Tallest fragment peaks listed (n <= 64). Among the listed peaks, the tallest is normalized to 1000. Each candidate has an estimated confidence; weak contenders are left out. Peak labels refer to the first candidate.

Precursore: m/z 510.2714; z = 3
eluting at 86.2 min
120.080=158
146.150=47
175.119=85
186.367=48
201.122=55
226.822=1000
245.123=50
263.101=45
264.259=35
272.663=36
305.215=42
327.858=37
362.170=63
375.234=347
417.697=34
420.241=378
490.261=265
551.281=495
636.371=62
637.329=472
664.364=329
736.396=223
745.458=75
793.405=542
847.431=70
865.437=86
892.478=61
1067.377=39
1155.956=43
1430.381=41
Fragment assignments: y1 at 175.119; y3 at 375.234; y4 at 490.261; y5 at 637.329; y6 at 736.396; y7 at 865.437; b1 at 420.241; b2 at 551.281; b3 at 664.364; b4 at 793.405; b5 at 892.478; y2-NH3 at 245.123; y7-H2O at 847.431; a3 at 636.371; IS internal at 201.122; FD internal at 263.101; VFD internal at 362.170; immonium F at 120.080; cleaved tag at 305.215
Best hit: (tmtpro)-DMLEVFDISR
Certainty: confident
Chemical formula: C61[13C]7H110N14[15N]2O21S | Cleavages seen: 8 of 9 | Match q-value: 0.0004 | From protein: Glutamate--tRNA ligase (gltX, Q6MKR6) | Position in protein: 304-313 | Species: Bdellovibrio bacteriovorus | Observed mass: 1527.792 Da | Residues whose order the peaks leave open: I8-S9

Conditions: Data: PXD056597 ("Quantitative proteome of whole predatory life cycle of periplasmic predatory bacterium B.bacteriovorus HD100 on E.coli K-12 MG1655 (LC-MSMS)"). The origin of the sample is Bdellovibrio bacteriovorus HD100. Sample conditions: strain: HD100 and K-12 MG1655; material: cell pellet; genotype: wild type; medium: Ca/HEPES buffer. Enzyme used for proteolysis: trypsin. The experiment used Orbitrap Fusion Lumos as its mass spectrometer.